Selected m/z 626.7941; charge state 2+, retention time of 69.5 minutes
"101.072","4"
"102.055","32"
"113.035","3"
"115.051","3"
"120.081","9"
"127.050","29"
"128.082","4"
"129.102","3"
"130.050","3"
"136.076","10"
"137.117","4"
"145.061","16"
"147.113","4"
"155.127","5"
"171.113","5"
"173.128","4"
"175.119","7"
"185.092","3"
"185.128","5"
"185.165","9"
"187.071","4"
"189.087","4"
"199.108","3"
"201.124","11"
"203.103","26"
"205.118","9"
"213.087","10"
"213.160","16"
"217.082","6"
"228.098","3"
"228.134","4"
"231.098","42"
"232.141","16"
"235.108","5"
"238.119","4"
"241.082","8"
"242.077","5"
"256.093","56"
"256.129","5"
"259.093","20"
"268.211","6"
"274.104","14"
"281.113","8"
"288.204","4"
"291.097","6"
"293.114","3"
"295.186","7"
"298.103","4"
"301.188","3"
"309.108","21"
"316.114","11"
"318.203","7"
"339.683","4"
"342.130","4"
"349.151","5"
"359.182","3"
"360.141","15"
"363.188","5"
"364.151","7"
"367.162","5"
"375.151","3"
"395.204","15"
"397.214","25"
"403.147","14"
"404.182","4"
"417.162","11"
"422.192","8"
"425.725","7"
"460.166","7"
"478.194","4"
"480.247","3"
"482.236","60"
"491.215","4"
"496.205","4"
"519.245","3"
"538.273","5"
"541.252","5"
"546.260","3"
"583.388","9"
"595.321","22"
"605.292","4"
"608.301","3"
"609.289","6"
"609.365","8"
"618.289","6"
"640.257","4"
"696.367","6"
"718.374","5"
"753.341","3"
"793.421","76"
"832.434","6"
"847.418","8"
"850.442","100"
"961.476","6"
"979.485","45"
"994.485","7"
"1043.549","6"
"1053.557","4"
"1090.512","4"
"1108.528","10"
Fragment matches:
mz,ion
175.12,y1
232.14,y2
395.20,y3
482.24,y4
595.32,y5
696.37,y6
793.42,y7
397.21,y7²⁺
850.44,y8
425.73,y8²⁺
979.49,y9
1108.53,y10
145.06,b1
274.10,b2
403.15,b3
460.17,b4
339.68,y6-H2O²⁺
832.43,y8-H2O
961.48,y9-H2O
1090.51,y10-H2O
546.26,y10-NH3²⁺
256.09,b2-H2O
640.26,b6-H2O
753.34,b7-H2O
375.15,a3
171.11,int(PT-CO)
173.13,int(LS-CO)
187.07,int(EG)
199.11,int(PT)
201.12,int(LS)
231.10,int(EE-CO)
238.12,int(GPT-H2O)
241.08,int(EE-H2O)
256.13,int(GPT)
259.09,int(EE)
298.10,int(EEG-H2O)
316.11,int(EEG)
102.06,imm. E
136.08,imm. Y
Sequence: (+43.01)-TEEGPTLSYGR, firm, 99%
PTMs: carbamylation on the N-terminus; Calculated monoisotopic mass: 1251.5731 Da; Intensity explained: 63%; Bonds covered: 10 of 10; Protein: Matrin-3 (MATR3, P43243); Protein positions: 150-160; Measured neutral mass: 1251.574 Da; Stretches of unproven order: none

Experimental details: This sample is of Homo sapiens origin. Recorded for this sample: material: cells; strain: 143B.TK- and its rho0 derivative (mixed); method: SILAC labelling, Q Exactive; silac mix: rho0 cells versus parental 143B.TK- cells. The digesting enzyme was trypsin. Peptides were fragmented with HCD.